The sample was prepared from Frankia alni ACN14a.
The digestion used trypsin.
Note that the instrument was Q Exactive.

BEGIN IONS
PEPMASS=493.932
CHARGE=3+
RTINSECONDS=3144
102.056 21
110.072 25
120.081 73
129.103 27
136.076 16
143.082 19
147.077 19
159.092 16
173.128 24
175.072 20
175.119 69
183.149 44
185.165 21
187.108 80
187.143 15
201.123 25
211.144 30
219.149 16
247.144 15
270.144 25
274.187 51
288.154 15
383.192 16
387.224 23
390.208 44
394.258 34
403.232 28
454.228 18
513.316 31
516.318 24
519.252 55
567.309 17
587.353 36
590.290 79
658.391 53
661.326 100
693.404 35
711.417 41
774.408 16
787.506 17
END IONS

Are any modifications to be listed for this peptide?
No reportable modification.

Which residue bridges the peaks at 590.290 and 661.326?
The gap comes to 71.036. The residue that fits is alanine (A), residue mass 71.037.

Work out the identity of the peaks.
{"661.326": "y6", "590.290": "y5", "120.081": "Imm-F", "175.119": "y1", "519.252": "y4", "390.208": "y3", "270.144": "b3-H2O", "201.123": "internal SL", "173.128": "internal SL-CO", "387.224": "b4", "102.056": "Imm-E", "175.072": "b2", "147.077": "a2", "143.082": "internal AA", "774.408": "y7", "219.149": "internal VF-CO", "288.154": "b3", "247.144": "internal VF"}

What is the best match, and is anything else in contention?
SSLVFATIAAESQR
Probability: 99%
Alternatives: none

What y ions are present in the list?
y1, y3, y4, y5, y6 and y7.

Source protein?
UvrABC system protein A (FRAAL0271, Q0RTZ7), residues 61 to 74.

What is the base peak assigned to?
At m/z 661.326 the ion is y6, which denotes the last 6 residues (AAESQR), charge 1+.